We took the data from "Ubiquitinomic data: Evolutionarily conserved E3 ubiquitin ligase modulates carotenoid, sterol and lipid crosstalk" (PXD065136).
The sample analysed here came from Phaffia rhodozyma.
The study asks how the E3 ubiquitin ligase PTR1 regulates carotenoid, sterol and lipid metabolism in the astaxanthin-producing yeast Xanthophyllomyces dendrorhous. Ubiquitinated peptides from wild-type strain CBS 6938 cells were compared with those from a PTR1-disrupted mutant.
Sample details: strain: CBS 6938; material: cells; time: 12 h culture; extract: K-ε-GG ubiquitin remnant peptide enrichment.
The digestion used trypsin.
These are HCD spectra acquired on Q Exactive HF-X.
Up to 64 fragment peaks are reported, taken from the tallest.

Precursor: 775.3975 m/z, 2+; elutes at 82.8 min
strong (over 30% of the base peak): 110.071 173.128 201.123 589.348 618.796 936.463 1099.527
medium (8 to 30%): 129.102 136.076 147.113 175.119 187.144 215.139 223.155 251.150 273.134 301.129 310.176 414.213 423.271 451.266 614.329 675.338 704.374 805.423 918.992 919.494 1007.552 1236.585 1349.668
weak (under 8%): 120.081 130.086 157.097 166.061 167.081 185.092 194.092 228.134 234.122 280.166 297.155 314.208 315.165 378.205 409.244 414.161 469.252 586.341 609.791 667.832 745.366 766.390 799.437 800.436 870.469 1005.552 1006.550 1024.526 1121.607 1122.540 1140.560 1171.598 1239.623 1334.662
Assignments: 175.119 is y1 | 589.348 is y5 | 704.374 is y6 | 805.423 is y7 | 936.463 is y8 | 1099.527 is y9 | 1236.585 is y10 | 618.796 is y10(2+) | 1349.668 is y11 | 675.338 is y11(2+) | 201.123 is b2 | 314.208 is b3 | 451.266 is b4 | 614.329 is b5 | 745.366 is b6 | 609.791 is y10-18(2+) | 173.128 is a2 | 423.271 is a4 | 766.390 is p-18(2+) | 223.155 is int. LH-28 | 251.150 is int. LH | 273.134 is int. HY-28 | 301.129 is int. HY | 414.213 is int. LHY | 110.071 is immonium H | 136.076 is immonium Y
Candidates:
1) TVLHYMTDGMLLR: 99%
Modifications: none
Molecular formula: C68H112N18O19S2
Bond coverage: 8 of 12
Protein match: RNA helicase (A0A0F7SPM9)
Protein positions: 561-573
Protein's organism: Phaffia rhodozyma
Precursor neutral mass: 1548.780 Da
Residues whose order the peaks leave open: T1-V2, G9-L12